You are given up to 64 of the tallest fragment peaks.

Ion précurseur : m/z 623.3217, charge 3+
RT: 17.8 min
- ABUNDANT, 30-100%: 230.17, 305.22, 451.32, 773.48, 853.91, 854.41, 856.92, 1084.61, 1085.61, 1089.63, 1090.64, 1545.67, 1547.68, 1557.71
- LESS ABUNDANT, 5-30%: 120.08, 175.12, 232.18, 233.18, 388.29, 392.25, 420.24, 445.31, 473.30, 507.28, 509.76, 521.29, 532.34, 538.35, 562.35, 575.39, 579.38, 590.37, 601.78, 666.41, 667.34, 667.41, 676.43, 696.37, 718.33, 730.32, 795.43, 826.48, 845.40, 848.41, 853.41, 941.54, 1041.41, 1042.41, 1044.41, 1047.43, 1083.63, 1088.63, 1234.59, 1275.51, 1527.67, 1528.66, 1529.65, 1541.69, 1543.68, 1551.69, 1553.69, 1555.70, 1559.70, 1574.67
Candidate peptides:
#1 (tmtpro)-SEISENTDASGK(tmtpro) + a sodium ion in place of a proton (+21.982 Da) (site open): 35%
Measured neutral mass: 1866.943 Da
Annotated peaks: 451.32 y1; 666.41 y4; 509.76 y7^2; 1234.59 y9; 392.25 b1; 521.29 b2; 305.22 tag ion

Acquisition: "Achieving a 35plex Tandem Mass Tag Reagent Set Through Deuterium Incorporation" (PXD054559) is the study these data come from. Sample origin: Homo sapiens. Sample details: material: cells. For digestion, trypsin was used. The technique used to fragment the peptides was HCD.